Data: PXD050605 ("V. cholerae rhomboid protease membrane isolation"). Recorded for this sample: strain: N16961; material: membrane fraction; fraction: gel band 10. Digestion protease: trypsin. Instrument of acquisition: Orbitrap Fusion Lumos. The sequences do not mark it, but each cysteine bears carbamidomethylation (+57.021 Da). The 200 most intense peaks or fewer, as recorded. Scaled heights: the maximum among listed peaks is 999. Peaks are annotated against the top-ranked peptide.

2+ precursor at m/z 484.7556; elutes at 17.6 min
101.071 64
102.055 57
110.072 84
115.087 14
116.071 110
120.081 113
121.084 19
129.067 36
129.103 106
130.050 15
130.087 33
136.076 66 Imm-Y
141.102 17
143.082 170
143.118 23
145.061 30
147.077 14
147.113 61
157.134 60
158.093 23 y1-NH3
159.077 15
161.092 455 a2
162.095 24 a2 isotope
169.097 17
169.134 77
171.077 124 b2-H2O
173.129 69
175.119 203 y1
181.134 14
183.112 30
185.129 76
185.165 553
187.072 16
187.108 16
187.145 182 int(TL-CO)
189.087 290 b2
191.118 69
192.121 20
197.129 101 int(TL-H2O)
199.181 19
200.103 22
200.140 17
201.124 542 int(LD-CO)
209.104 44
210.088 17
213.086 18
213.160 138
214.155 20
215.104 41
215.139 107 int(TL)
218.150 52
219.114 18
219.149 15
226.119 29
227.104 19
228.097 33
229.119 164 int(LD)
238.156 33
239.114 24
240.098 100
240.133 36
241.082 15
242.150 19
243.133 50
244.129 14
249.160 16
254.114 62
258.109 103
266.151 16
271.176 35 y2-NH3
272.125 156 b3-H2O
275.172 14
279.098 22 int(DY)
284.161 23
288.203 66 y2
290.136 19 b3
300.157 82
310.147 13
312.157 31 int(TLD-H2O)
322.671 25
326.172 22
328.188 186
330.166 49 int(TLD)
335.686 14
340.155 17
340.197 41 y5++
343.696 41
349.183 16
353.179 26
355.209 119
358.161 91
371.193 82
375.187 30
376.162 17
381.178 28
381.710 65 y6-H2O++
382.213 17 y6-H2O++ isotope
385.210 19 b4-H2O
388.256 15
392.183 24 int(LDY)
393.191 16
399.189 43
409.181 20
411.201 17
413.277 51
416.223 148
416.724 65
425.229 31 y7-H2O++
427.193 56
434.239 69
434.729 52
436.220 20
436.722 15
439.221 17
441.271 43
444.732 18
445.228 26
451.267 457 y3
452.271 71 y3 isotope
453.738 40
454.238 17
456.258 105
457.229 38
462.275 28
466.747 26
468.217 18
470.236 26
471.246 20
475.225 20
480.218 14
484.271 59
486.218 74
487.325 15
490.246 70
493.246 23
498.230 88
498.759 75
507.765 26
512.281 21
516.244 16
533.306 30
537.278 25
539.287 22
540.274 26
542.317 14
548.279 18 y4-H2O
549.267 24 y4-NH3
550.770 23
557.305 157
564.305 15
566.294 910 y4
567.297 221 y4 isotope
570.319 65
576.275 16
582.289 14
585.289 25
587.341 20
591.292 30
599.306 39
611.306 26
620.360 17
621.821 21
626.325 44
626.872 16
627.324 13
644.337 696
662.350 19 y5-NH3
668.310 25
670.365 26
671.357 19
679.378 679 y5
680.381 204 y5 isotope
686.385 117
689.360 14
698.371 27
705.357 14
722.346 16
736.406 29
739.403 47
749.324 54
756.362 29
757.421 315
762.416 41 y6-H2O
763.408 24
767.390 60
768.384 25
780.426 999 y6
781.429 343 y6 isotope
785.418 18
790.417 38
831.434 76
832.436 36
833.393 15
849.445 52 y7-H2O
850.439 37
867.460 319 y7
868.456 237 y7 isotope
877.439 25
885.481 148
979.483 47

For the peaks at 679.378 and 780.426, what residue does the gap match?
The gap amounts to 101.048; the matching residue is threonine (T) at residue mass 101.048.

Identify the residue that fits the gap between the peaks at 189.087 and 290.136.
Observed 101.049, residue mass 101.048, matched to threonine (T).

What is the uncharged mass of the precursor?
In daltons, 967.497, from (m/z − 1.00728) × 2.

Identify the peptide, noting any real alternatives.
TSTLDYIR
Conf.: 0.99
Probable co-eluting peptide: LVDIEQISTTHAK/3 at m/z 485.60, with y1 (147.113) | b2 (213.160) | y2 (218.150) | b3 (328.188) | y3 (355.209) | b4 (441.271) | y4 (456.258) | y5 (557.305) | y6 (644.337) | b6 (698.371) | y7 (757.421) | y8 (885.481)